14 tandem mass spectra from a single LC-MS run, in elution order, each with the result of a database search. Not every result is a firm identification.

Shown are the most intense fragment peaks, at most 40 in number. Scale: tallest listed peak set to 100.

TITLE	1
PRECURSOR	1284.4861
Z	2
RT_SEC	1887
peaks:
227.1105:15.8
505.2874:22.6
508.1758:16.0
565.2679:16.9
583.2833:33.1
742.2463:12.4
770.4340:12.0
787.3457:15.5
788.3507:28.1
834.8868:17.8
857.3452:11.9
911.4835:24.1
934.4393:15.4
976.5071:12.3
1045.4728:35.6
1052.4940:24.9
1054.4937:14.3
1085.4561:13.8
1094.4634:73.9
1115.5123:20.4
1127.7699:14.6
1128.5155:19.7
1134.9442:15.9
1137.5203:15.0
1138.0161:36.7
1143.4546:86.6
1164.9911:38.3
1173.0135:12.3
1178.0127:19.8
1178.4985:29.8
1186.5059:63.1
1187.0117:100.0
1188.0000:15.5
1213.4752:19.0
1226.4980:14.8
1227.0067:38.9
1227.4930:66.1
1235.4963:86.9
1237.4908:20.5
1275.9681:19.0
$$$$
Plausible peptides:
#1 TT(ph)PPPGRPPAPS(ph)S(ph)EEEDGEAVAH: likely
#2 T(ph)TPPPGRPPAPS(ph)S(ph)EEEDGEAVAH: long shot
Precursor neutral mass: 2566.958 Da
Fragment annotation (best match): {"227.1105": "y2", "505.2874": "internal PPPGR", "565.2679": "y6-18", "583.2833": "y6", "787.3457": "b7", "1052.4940": "b10", "1085.4561": "y10", "1094.4634": "y21-98^2+", "1134.9442": "y21-17^2+", "1143.4546": "y21^2+", "1235.4963": "parent-98^2+", "1275.9681": "parent-17^2+"}

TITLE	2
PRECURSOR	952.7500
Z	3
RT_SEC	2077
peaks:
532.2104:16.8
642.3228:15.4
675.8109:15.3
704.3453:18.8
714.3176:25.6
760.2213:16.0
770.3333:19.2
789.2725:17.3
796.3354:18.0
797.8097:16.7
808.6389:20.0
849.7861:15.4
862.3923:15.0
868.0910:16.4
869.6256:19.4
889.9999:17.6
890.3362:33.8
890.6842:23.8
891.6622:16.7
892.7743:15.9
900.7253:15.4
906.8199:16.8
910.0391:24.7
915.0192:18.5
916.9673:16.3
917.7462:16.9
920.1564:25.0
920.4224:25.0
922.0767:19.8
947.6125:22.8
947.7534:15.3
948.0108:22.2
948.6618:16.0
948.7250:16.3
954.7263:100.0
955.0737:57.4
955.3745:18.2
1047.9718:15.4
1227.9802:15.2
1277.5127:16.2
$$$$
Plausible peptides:
#1 VQEREN(deam)GES(ph)PLELEQLDQHHEMK: long shot
#2 VQERENGES(ph)PLELEQLDQHHEMK isolated at M+1: long shot
Precursor neutral mass: 2855.228 Da
Fragment annotation (best match): {"642.3228": "b5", "704.3453": "y11^2+"}

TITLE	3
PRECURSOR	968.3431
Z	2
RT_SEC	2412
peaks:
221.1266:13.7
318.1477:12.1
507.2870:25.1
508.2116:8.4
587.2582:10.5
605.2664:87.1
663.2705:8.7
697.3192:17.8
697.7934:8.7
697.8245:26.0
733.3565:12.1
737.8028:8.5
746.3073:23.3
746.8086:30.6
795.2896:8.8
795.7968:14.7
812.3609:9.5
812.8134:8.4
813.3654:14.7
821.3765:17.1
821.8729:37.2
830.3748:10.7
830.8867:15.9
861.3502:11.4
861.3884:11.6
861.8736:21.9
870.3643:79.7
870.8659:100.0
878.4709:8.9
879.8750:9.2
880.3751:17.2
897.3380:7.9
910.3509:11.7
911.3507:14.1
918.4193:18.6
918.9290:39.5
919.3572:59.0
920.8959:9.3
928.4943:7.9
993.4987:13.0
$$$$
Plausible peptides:
#1 TFS(ph)FS(ph)DDENKPPS(ph)PK: likely
#2 T(ph)FSFS(ph)DDENKPPS(ph)PK: long shot
#3 T(ph)FS(ph)FSDDENKPPS(ph)PK: long shot
Precursor neutral mass: 1934.672 Da
Fragment annotation (best match): {"221.1266": "a2", "318.1477": "b3-98", "507.2870": "y5-98", "508.2116": "y4", "587.2582": "y5-18", "605.2664": "y5", "733.3565": "y6", "795.2896": "y13-98^2+", "795.7968": "y13-98^2+ 13C", "830.3748": "y7-17", "878.4709": "y8-98", "919.3572": "parent-98^2+", "993.4987": "y9-98"}

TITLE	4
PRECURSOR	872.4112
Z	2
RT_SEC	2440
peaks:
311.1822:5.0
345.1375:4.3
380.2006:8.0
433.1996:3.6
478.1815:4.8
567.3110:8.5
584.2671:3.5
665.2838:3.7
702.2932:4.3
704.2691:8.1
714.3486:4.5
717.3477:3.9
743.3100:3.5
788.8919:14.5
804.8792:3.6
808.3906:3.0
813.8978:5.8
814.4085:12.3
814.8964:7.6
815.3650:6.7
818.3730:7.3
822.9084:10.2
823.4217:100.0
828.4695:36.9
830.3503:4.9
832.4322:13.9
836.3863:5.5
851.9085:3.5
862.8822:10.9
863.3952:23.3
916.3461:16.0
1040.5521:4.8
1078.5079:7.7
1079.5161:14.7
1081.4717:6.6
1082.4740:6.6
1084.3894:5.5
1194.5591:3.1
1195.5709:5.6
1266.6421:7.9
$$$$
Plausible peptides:
#1 PGRS(ph)PEPDGPAPAFLR: likely
Precursor neutral mass: 1742.808 Da
Fragment annotation: {"311.1822": "b3", "380.2006": "b4-98", "478.1815": "b4", "704.2691": "b6", "814.8964": "y15-18^2+", "815.3650": "y15-17^2+", "818.3730": "b8-98", "823.4217": "parent-98^2+", "828.4695": "y8", "863.3952": "parent-18^2+", "916.3461": "b8", "1040.5521": "y10", "1266.6421": "y12"}

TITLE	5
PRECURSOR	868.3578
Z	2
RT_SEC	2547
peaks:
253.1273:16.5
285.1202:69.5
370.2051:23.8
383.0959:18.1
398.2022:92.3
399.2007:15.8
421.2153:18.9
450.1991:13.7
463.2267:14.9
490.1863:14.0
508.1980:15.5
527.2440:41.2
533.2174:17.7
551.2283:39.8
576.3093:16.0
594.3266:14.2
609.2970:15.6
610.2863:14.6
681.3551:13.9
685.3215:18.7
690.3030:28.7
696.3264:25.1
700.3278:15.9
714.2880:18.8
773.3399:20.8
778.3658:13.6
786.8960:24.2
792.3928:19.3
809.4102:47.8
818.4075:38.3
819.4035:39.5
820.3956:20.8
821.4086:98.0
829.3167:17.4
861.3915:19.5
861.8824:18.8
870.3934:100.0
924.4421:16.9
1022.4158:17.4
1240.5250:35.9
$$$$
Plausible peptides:
#1 S(ph)QSLPNSLDYTQTSD: toss-up
#2 SQS(ph)LPNSLDYTQTSD: toss-up
Precursor neutral mass: 1734.701 Da
Fragment annotation (best match): {"285.1202": "b3-98", "383.0959": "b3", "398.2022": "b4-98", "508.1980": "internal DYTQ", "527.2440": "internal PNSLD", "533.2174": "y5-18", "551.2283": "y5", "609.2970": "b6-98", "690.3030": "internal PNSLDY", "696.3264": "b7-98", "714.2880": "y6", "809.4102": "b8-98", "829.3167": "y7", "924.4421": "b9-98", "1022.4158": "b9", "1240.5250": "y11"}

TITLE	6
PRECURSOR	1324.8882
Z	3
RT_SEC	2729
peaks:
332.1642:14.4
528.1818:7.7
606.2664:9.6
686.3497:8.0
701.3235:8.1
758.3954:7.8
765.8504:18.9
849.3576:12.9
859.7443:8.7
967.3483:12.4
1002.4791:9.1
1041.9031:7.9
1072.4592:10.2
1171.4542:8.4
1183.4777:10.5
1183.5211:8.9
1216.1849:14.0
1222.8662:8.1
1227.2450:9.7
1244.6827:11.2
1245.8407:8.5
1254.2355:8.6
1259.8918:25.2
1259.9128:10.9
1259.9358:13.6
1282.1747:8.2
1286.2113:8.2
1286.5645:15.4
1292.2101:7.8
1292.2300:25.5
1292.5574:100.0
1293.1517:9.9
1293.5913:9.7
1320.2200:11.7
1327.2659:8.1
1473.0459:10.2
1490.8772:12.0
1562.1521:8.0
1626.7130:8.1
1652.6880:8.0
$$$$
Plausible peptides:
#1 MVTLQLLNQQEQEKEES(ph)S(ph)S(ph)EEEEEKAEERPR: toss-up
Precursor neutral mass: 3971.643 Da
Fragment annotation: {"332.1642": "b3", "686.3497": "y5", "701.3235": "y11^2+", "765.8504": "y12^2+", "849.3576": "y13^2+", "967.3483": "y15-98^2+", "1292.2300": "parent-98^3+", "1292.5574": "parent-98^3+ 13C"}

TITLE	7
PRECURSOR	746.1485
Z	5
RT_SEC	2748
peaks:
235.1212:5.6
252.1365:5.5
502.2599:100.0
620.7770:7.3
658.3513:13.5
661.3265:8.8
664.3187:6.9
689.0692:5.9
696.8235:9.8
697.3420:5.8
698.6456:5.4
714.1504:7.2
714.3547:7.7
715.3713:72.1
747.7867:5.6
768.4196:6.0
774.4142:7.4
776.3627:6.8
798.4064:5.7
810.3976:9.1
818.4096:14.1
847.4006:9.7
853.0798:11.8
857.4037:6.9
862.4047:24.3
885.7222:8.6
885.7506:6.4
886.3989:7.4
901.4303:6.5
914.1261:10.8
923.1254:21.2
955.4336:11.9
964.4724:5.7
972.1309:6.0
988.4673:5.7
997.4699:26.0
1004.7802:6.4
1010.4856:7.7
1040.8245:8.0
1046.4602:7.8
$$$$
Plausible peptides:
#1 ISAGSLGS(ph)LLGHHHGQGAESDPHVTEPLM(ox)GGVPETR: long shot
#2 ISAGS(ph)LGSLLGHHHGQGAESDPHVTEPLM(ox)GGVPETR: long shot
#3 IS(ph)AGSLGSLLGHHHGQGAESDPHVTEPLM(ox)GGVPETR: long shot
#4 ISAGSLGSLLGHHHGQGAES(ph)DPHVTEPLM(ox)GGVPETR: long shot
Precursor neutral mass: 3725.706 Da
Fragment annotation (best match): {"502.2599": "y4", "658.3513": "y6", "661.3265": "internal PHVTEP", "715.3713": "y7", "768.4196": "b9-98", "798.4064": "y8-64", "818.4096": "y15^2+", "862.4047": "y8", "997.4699": "b21-98^2+", "1004.7802": "b29^3+", "1046.4602": "b21^2+"}

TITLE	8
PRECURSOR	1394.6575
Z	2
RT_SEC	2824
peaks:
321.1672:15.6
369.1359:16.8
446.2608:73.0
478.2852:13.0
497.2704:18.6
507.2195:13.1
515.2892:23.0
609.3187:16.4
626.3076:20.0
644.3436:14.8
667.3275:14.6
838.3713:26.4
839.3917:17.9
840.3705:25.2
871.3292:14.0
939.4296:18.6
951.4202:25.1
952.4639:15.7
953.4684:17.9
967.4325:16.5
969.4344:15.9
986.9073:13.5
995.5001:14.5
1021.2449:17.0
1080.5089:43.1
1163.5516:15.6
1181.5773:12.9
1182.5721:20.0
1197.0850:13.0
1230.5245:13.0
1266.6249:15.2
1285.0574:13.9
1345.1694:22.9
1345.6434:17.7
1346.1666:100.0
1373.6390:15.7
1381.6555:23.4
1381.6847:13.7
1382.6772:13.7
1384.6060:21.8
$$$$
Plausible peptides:
#1 WIEGTNHEITSIPETEPLQS(ph)PTTK: toss-up
#2 WIEGTNHEITSIPET(ph)EPLQSPTTK: long shot
Precursor neutral mass: 2787.300 Da
Fragment annotation (best match): {"446.2608": "y4", "515.2892": "y5-98", "667.3275": "internal PETEPL", "838.3713": "b7", "939.4296": "a8", "967.4325": "b8", "995.5001": "y18-98^2+", "1080.5089": "b9", "1163.5516": "b10-18", "1181.5773": "b10", "1345.6434": "parent-98^2+", "1381.6847": "b12", "1382.6772": "b12 13C"}

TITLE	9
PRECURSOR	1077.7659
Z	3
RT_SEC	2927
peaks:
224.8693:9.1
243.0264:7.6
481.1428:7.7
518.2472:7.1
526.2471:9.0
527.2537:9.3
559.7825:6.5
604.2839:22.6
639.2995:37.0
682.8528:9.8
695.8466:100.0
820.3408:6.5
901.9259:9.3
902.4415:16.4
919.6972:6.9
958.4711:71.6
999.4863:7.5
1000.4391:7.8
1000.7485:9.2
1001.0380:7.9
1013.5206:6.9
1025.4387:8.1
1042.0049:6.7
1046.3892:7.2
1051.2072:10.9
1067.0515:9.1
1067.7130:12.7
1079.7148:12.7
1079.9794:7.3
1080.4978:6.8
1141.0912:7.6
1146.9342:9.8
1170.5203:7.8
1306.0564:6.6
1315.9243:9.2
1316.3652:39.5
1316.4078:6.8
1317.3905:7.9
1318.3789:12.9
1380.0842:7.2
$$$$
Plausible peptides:
#1 MLPHAPGVQM(ox)QAIPEDAIPEES(ph)GDEDEDD: long shot
#2 M(ox)LPHAPGVQMQAIPEDAIPEES(ph)GDEDEDD: long shot
Precursor neutral mass: 3230.276 Da
Fragment annotation (best match): {"526.2471": "internal PEDAI", "639.2995": "b12^2+", "695.8466": "b13^2+", "901.9259": "b17^2+", "958.4711": "b18^2+", "1316.3652": "y11"}

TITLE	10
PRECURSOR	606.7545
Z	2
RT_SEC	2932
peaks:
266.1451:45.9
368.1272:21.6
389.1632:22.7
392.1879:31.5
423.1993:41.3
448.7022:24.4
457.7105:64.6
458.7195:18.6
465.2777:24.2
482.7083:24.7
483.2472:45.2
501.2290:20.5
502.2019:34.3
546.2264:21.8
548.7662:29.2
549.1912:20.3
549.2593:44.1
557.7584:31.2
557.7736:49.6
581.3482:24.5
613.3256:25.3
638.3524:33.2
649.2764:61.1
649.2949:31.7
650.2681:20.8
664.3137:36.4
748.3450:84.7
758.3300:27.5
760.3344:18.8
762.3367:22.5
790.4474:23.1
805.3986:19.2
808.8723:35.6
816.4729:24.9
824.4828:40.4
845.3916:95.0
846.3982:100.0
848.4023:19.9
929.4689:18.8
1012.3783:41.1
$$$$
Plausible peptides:
#1 SLS(ph)PVFNHTM: near certain
Modified residues: phosphorylation on S3; Calculated monoisotopic mass: 1211.5046 Da; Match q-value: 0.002; Precursor neutral mass: 1211.494 Da; Specificity: one end was not made by the enzyme
Fragment annotation: {"368.1272": "b3", "423.1993": "y7^2+", "457.7105": "y8-98^2+", "483.2472": "b9-98^2+", "502.2019": "y4", "546.2264": "b5-18", "557.7736": "parent-98^2+", "613.3256": "b6-98", "649.2764": "y5", "748.3450": "y6", "845.3916": "y7", "846.3982": "y7 13C", "1012.3783": "y8"}

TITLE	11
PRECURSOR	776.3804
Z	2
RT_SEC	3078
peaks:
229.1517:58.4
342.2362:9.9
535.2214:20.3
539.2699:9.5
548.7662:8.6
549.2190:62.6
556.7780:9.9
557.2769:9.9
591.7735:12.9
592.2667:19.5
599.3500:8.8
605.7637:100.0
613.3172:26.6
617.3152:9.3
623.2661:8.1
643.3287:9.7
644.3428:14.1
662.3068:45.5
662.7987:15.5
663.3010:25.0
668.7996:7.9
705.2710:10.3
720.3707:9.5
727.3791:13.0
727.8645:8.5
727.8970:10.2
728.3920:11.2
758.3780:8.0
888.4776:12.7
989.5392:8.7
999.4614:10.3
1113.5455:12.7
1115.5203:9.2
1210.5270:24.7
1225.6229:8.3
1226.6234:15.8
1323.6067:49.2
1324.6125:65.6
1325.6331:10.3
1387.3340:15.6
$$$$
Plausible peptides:
#1 HAPSLHGS(ph)TELLPL: toss-up
#2 HAPSLHGST(ph)ELLPL: long shot
#3 HAPS(ph)LHGSTELLPL: long shot
Precursor neutral mass: 1550.746 Da
Fragment annotation (best match): {"229.1517": "y2", "342.2362": "y3", "549.2190": "b10^2+", "556.7780": "b11-98^2+", "557.2769": "b11-98^2+ 13C", "605.7637": "b11^2+", "613.3172": "b12-98^2+", "643.3287": "b6", "662.3068": "b12^2+", "727.3791": "parent-98^2+", "999.4614": "b10-98", "1210.5270": "b11", "1225.6229": "b12-98", "1323.6067": "b12", "1324.6125": "b12 13C", "1325.6331": "y12-18"}

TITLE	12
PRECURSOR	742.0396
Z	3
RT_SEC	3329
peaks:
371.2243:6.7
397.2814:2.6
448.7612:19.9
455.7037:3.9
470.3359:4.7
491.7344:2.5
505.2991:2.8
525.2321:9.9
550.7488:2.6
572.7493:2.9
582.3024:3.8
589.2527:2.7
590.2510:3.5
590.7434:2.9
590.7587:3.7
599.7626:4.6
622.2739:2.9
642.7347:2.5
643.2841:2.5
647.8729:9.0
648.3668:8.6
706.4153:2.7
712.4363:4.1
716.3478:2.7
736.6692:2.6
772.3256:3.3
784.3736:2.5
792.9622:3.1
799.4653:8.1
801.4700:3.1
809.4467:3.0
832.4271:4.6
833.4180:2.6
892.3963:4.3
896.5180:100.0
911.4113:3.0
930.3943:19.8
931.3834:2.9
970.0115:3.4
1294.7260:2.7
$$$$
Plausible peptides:
#1 ASEPGT(ph)PPLPTSLPSQNPILK: likely
#2 AS(ph)EPGTPPLPTSLPSQNPILK: long shot
Precursor neutral mass: 2223.097 Da
Fragment annotation (best match): {"448.7612": "y8^2+", "470.3359": "y4", "505.2991": "y9^2+", "525.2321": "b6-98", "622.2739": "b7-98", "643.2841": "internal PGT(ph)PPL", "647.8729": "y12^2+", "712.4363": "y6", "792.9622": "y15-17^2+", "799.4653": "y7", "801.4700": "y15^2+", "832.4271": "b9-98", "896.5180": "y8", "930.3943": "b9", "1294.7260": "y12"}

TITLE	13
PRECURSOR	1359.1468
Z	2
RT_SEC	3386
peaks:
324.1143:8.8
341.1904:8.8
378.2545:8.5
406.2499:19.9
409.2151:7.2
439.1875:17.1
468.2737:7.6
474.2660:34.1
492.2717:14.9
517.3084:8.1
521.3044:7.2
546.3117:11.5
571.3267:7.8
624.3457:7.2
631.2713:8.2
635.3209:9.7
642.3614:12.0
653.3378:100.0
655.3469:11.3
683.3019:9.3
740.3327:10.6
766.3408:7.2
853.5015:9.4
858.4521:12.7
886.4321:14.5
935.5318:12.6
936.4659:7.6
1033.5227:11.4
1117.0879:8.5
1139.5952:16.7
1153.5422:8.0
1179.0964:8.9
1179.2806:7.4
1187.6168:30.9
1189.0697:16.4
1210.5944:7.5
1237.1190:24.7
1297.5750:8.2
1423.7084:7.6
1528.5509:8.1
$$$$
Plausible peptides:
#1 DEPPPLSPAPLTPATPSS(ph)LDPFFSR isolated at M+1: long shot
#2 DEPPPLSPAPLTPATPS(ph)SLDPFFSR isolated at M+1: long shot
#3 DEPPPLS(ph)PAPLTPATPSSLDPFFSR isolated at M+1: long shot
#4 DEPPPLSPAPLTPAT(ph)PSSLDPFFSR isolated at M+1: long shot
Precursor neutral mass: 2716.279 Da (M+1 peak)
Fragment annotation (best match): {"324.1143": "b3-18", "409.2151": "y3", "439.1875": "b4", "635.3209": "y5-18", "653.3378": "y5", "886.4321": "b9-18", "1179.0964": "y22-18^2+", "1187.6168": "y23-98^2+"}

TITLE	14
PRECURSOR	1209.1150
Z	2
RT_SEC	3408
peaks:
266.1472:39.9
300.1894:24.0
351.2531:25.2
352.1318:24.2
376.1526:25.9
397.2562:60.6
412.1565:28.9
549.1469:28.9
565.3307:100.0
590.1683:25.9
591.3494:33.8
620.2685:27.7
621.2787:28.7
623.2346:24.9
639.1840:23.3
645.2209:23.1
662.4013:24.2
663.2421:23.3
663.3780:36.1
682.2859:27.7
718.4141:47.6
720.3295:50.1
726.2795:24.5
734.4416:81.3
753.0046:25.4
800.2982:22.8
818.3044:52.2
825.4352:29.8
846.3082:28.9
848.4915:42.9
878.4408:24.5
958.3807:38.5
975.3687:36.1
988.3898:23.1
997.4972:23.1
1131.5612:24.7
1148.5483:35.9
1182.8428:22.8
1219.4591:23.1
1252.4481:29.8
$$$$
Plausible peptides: unassigned
Precursor neutral mass: 2416.215 Da

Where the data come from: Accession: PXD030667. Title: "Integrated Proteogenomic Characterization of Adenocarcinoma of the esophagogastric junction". The biological source of the sample is Homo sapiens. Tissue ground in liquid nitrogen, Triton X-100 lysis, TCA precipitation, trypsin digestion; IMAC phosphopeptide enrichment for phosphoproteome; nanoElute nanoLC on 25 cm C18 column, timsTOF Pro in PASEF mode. Peptides were produced with trypsin as the protease.